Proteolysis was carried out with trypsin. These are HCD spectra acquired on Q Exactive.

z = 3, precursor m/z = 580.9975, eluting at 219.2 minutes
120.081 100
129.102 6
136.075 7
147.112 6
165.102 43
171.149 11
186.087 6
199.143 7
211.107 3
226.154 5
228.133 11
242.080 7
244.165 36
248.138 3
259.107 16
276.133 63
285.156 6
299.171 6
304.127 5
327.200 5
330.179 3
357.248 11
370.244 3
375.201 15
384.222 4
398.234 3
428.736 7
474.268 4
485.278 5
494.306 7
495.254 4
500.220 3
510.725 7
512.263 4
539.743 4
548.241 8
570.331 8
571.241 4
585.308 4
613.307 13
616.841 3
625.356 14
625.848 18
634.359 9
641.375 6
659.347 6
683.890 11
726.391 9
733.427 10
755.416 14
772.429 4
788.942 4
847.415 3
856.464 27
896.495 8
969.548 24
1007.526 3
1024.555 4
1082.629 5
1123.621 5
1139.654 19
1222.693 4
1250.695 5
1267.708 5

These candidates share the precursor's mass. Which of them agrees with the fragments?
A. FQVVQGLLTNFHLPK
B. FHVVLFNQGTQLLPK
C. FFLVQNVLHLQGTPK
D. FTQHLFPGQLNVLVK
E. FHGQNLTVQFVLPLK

(A)
How many b and y ions match? 22 for A, 3 for B, 2 for C, 2 for D and 2 for E.

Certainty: 99%
Peaks accounted for: 120.081 -> immonium F; 129.102 -> y1-H2O; 147.112 -> y1; 171.149 -> internal VV-CO; 186.087 -> internal QG; 199.143 -> internal VV; 226.154 -> y2-H2O; 228.133 -> internal QV; 244.165 -> y2; 248.138 -> a2; 259.107 -> b2-NH3; 276.133 -> b2; 285.156 -> internal VQG; 299.171 -> internal QGL; 327.200 -> internal QVV; 357.248 -> y3; 375.201 -> b3; 384.222 -> internal VVQG; 428.736 -> y7++; 474.268 -> b4; 485.278 -> y8++; 494.306 -> y4; 500.220 -> internal TNFH; 512.263 -> internal NFHL; 570.331 -> y10++; 625.356 -> y11-H2O++; 625.848 -> y11-NH3++; 634.359 -> y11++; 641.375 -> y5; 659.347 -> b6; 683.890 -> y12++; 733.427 -> y13++; 755.416 -> y6; 772.429 -> b7; 856.464 -> y7; 969.548 -> y8; 1082.629 -> y9; 1139.654 -> y10; 1267.708 -> y11